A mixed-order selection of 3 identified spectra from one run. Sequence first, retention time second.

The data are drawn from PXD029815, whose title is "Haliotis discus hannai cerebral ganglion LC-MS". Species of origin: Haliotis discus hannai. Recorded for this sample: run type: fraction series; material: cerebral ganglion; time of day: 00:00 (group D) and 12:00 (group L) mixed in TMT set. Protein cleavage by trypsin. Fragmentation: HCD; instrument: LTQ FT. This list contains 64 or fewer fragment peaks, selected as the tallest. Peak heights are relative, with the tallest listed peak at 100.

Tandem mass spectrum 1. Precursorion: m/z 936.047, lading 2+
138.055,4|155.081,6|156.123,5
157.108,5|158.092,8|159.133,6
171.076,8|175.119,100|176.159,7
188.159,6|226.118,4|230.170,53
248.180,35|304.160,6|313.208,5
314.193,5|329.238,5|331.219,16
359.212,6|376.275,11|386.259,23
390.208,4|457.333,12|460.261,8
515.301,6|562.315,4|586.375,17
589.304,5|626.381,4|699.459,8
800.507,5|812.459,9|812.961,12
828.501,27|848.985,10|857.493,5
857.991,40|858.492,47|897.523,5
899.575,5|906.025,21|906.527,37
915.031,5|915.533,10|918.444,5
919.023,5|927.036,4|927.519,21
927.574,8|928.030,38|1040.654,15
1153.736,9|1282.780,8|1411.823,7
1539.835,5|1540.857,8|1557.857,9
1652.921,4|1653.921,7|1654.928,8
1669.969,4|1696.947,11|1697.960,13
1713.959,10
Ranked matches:
  VK[TMT6plex]ELEVLLEEERR 0.99
Identified fragments: y1 175.119; y2 331.219; y3 460.261; y4 589.304; b2 457.333; b3 586.375; b4 699.459; b5 828.501; b6 927.574; b7 1040.654; b8 1153.736; b9 1282.780; b10 1411.823; b11 1540.857; b12++ 848.985; y1-H2O 157.108; y1-NH3 158.092; y2-H2O 313.208; y2-NH3 314.193; a5 800.507; a6 899.575; p-H2O++ 927.036; whole tag 230.170
RT (min): 50.1

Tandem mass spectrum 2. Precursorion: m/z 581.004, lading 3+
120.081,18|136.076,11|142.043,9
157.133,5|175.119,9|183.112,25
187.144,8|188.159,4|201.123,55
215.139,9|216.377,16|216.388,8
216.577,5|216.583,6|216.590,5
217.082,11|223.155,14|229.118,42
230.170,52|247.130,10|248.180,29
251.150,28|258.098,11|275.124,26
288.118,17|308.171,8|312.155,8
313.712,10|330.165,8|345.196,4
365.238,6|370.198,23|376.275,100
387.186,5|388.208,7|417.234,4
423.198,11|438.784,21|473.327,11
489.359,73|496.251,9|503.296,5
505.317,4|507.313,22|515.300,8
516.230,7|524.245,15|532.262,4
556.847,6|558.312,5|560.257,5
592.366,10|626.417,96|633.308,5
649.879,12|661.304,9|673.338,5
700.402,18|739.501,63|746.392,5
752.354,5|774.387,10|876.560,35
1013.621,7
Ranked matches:
  LDITDAVHHLHLK[TMT6plex] 0.99
Identified fragments: y1 376.275; y2 489.359; y3 626.417; y3++ 313.712; y4 739.501; y5 876.560; y5++ 438.784; y6 1013.621; y6++ 507.313; y7++ 556.847; y8++ 592.366; y9++ 649.879; y10++ 700.402; b2 229.118; a2 201.123; int(IT-CO) 187.144; int(IT) 215.139; int(TD) 217.082; int(HL-CO) 223.155; int(HH-CO) 247.130; int(HL) 251.150; int(HH) 275.124; int(TDA) 288.118; int(AVH) 308.171; int(DIT-H2O) 312.155; int(DIT) 330.165; int(TDAV) 387.186; int(HHL) 388.208; int(DAVH) 423.198; whole tag 230.170
RT (min): 57.1

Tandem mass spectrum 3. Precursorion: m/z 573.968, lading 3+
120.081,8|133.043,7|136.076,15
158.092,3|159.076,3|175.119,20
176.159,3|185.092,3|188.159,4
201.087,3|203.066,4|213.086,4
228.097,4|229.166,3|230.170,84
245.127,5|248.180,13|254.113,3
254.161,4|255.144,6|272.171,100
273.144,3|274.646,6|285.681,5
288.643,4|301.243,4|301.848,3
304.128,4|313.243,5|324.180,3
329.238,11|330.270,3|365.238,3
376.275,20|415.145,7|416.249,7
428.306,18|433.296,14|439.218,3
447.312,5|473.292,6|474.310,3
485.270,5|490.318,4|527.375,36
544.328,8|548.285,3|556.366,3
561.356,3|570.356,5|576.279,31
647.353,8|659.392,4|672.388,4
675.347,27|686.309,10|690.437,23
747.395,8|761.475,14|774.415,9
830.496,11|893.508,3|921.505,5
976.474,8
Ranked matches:
  [TMT6plex]-VVVYAC[Carbamidomethyl]LPDSDPR 0.99
Identified fragments: y1 175.119; y2 272.171; y6 686.309; b1 329.238; b2 428.306; b3 527.375; b4 690.437; b5 761.475; b6 921.505; y1-NH3 158.092; y2-H2O 254.161; y2-NH3 255.144; a1 301.243; a6 893.508; int(PDSD) 415.145; imm C(cam) 133.043; imm Y 136.076; whole tag 230.170
RT (min): 52.6